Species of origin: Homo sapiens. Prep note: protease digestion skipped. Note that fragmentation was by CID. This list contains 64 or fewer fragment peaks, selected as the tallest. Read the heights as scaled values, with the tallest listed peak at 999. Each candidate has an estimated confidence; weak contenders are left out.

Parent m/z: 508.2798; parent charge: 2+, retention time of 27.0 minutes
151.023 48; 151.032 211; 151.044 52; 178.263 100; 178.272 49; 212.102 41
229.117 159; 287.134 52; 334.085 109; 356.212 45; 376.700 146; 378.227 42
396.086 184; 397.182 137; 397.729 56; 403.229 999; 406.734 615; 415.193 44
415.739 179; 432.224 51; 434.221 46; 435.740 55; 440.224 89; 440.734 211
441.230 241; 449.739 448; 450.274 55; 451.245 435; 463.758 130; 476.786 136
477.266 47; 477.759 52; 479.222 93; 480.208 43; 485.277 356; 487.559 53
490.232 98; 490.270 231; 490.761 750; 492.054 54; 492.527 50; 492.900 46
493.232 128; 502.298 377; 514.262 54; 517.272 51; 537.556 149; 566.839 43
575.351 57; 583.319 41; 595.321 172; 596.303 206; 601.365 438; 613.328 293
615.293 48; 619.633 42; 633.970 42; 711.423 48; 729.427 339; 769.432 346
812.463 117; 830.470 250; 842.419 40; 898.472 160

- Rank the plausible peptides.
  ANTQVVREV
Certainty: 99%

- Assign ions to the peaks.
  403.23 [y(3)], 502.30 [y(4)], 601.37 [y(5)], 729.43 [y(6)], 830.47 [y(7)], 415.74 [y(7) 2+], 287.13 [b(3)], 415.19 [b(4)], 514.26 [b(5)], 613.33 [b(6)], 769.43 [b(7)], 898.47 [b(8)], 449.74 [b(8) 2+], 229.12 [y(2)-H2O], 356.21 [y(6)-H2O 2+], 812.46 [y(7)-H2O], 406.73 [y(7)-H2O 2+], 463.76 [y(8)-H2O 2+], 397.18 [b(4)-H2O], 595.32 [b(6)-H2O], 596.30 [b(6)-NH3], 440.73 [b(8)-H2O 2+], 441.23 [b(8)-NH3 2+]

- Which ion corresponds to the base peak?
  The signal at m/z 403.229 corresponds to y(3), namely the last 3 residues (REV), charge 1+.

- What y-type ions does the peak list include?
  y3, y4, y5, y6 and y7.

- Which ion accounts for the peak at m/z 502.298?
  The signal at m/z 502.298 corresponds to y(4), namely the last 4 residues (VREV), charge 1+.